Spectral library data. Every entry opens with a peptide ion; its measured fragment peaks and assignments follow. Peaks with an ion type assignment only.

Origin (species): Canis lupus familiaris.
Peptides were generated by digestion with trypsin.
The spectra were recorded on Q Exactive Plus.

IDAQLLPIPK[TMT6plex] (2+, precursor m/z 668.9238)
101.07 11 imm. Q
159.08 3 int DA-CO
183.15 7 int LP-CO
187.07 6 int DA
199.18 5 int LL-CO
200.10 12 int AQ
201.12 3 a2
211.14 5 int LP
214.15 3 int QL-CO
227.18 6 int LL
229.12 12 b2
230.17 30 cleaved tag
242.15 3 int QL
300.16 6 b3
313.19 5 int AQL
315.13 19 int DAQ
355.23 2 int QLL
376.28 14 y1
400.22 2 a4
410.20 2 b4-H2O
411.19 2 b4-NH3
428.21 18 b4
473.33 100 y2
541.30 7 b5
586.41 4 y3
683.46 33 y4
796.55 6 y5
Probability: 99%

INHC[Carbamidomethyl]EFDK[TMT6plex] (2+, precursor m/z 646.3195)
102.06 4 imm. E
110.07 100 imm. H
133.04 5 imm. C(cam)
224.12 3 int NH-CO
228.13 3 b2
230.17 43 cleaved tag
252.11 15 int NH
270.10 4 int HC[Carbamidomethyl]-CO
290.08 4 int C[Carbamidomethyl]E
298.10 13 int HC[Carbamidomethyl]
347.18 8 b3-H2O
348.17 9 b3-NH3
365.19 17 b3
376.28 42 y1
427.14 3 int HC[Carbamidomethyl]E
491.30 13 y2
508.19 3 b4-NH3
523.75 3 y6-H2O^2
525.23 2 b4
532.75 24 y6^2
581.27 4 y7-NH3^2
589.78 5 y7^2
637.81 4 parent-NH3^2
638.38 20 y3
749.40 3 y4-H2O
767.42 23 y4
910.42 3 y5-NH3
927.44 31 y5
1047.48 3 y6-NH3
Probability: 99%

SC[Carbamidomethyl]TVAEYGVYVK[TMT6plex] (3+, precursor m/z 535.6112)
102.06 3 imm. E
133.04 3 imm. C(cam)
136.08 100 imm. Y
143.12 2 int VA-CO
171.11 2 int VA
173.13 3 int TV-CO
201.09 4 int AE
201.12 4 int TV
220.08 2 a2
230.17 17 cleaved tag
235.14 13 int VY-CO
248.07 5 b2
263.14 3 int VY
272.16 2 int TVA
320.16 2 int YGV
331.11 6 b3-H2O
343.14 2 int C[Carbamidomethyl]TV-H2O
349.12 3 b3
359.25 2 y1-NH3
361.15 1 int C[Carbamidomethyl]TV
376.28 59 y1
421.17 2 int AEYG
430.17 4 b4-H2O
448.19 1 b4
475.34 39 y2
501.21 1 b5-H2O
519.22 2 b5
630.26 2 b6-H2O
638.41 29 y3
648.27 2 b6
737.47 2 y4
794.50 3 y5
850.34 2 b8-H2O
Probability: 99%